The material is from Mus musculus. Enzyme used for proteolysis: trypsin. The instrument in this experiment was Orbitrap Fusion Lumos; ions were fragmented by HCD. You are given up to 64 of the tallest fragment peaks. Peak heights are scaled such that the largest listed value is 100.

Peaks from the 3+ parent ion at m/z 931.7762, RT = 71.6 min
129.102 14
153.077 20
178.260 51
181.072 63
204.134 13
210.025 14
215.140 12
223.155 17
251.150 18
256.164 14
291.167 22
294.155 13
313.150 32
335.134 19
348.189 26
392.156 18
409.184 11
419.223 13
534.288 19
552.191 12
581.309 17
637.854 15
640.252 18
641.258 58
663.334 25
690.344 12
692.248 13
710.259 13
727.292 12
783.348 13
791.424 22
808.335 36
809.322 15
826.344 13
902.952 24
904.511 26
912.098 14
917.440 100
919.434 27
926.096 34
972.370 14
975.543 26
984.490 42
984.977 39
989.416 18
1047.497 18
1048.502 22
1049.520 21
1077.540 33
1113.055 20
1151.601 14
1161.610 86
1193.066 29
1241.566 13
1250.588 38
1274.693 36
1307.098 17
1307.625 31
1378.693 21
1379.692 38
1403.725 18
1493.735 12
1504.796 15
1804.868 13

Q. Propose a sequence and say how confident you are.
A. (carb)-HIDC(cam)ASVYGNETEIGEALKESVGSGK (probable)

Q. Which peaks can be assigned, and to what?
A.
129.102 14 y1-H2O
153.077 20 a1
178.260 51 n/a
181.072 63 b1
204.134 13 y2
210.025 14 n/a
215.140 12 n/a
223.155 17 n/a
251.150 18 n/a
256.164 14 n/a
291.167 22 y3
294.155 13 b2
313.150 32 n/a
335.134 19 int(YGN)
348.189 26 y4
392.156 18 n/a
409.184 11 b3
419.223 13 n/a
534.288 19 y6
552.191 12 n/a
581.309 17 y12^2
637.854 15 y13^2
640.252 18 b5
641.258 58 n/a
663.334 25 y7
690.344 12 n/a
692.248 13 n/a
710.259 13 n/a
727.292 12 b6
783.348 13 n/a
791.424 22 y8
808.335 36 b7-H2O
809.322 15 n/a
826.344 13 b7
902.952 24 y18^2
904.511 26 y9
912.098 14 n/a
917.440 100 n/a
919.434 27 n/a
926.096 34 prec-NH3^3
972.370 14 n/a
975.543 26 y10
984.490 42 y19^2
984.977 39 n/a
989.416 18 b8
1047.497 18 n/a
1048.502 22 n/a
1049.520 21 n/a
1077.540 33 y21^2
1113.055 20 y22^2
1151.601 14 n/a
1161.610 86 y12
1193.066 29 y23^2
1241.566 13 y24-H2O^2
1250.588 38 y24^2
1274.693 36 y13
1307.098 17 n/a
1307.625 31 n/a
1378.693 21 n/a
1379.692 38 n/a
1403.725 18 y14
1493.735 12 n/a
1504.796 15 y15
1804.868 13 y18

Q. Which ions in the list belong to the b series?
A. b1, b2, b3, b5, b6, b7 and b8.